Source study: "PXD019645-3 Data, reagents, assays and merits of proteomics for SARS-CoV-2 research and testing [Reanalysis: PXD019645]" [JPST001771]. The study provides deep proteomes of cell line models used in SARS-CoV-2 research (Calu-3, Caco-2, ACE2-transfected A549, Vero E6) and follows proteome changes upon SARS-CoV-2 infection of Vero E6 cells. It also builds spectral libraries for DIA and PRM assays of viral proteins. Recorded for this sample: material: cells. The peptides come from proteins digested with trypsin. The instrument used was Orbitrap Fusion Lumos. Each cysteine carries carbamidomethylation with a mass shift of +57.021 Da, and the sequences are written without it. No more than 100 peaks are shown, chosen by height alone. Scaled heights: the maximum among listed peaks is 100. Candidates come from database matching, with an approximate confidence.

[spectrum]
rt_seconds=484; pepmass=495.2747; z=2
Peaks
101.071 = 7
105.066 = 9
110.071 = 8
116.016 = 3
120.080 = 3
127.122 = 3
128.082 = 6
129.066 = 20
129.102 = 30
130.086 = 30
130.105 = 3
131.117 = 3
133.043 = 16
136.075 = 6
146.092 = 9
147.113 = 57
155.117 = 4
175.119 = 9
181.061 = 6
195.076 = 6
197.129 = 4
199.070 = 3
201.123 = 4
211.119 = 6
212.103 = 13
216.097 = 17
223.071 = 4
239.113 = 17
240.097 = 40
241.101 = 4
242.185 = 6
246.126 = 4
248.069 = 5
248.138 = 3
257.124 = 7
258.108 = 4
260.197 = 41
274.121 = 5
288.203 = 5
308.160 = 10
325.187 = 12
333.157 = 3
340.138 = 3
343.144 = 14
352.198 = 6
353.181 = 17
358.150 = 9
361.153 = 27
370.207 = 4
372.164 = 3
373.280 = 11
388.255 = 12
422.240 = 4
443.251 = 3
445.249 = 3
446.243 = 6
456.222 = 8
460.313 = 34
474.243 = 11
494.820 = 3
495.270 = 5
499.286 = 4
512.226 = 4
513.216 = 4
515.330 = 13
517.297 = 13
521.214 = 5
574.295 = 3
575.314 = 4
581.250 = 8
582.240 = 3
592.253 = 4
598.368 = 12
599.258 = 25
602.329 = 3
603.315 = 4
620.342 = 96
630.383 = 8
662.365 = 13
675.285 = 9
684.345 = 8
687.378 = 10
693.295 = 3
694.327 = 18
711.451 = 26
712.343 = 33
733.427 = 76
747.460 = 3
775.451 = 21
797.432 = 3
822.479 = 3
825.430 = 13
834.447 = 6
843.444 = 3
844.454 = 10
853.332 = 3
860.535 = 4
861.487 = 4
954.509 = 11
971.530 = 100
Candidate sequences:
#1 QQICSLLK (99%)
Molecular formula: C42H76N12O13S | Precursor mass error: -2.7 ppm | Explained intensity: 54% | Bonds covered: 7 of 7 | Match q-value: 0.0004 | Neutral mass: 988.535 Da
Fragment annotation: y1 +K at 147.113, y2 +L at 260.197, y3 +L at 373.280, y4 +S at 460.313, y5 +C at 620.342, y6 +I at 733.427, y7 +Q at 861.487, b2 +QQ at 257.124, b3 +I at 370.207, b7 at 843.444, y1-H2O at 129.102, y1-NH3 at 130.086, y2-H2O at 242.185, y5-H2O at 602.329, y5-NH3 at 603.315, y7-NH3 at 844.454, y7-H2O 2+ at 422.240, b2-H2O at 239.113, b2-NH3 at 240.097, b3-H2O at 352.198, b3-NH3 at 353.181, b4-H2O at 512.226, b4-NH3 at 513.216, b5-H2O at 599.258, b6-H2O at 712.343, b7-H2O at 825.430, a1 at 101.071, internal-SL at 201.123, internal-IC-CO at 246.126, internal-CS at 248.069, internal-IC at 274.121, internal-ICS-H2O at 343.144, internal-ICS at 361.153, imm C(cam) at 133.043, y1-H2O iso1 at 130.105, b2-NH3 iso1 at 241.101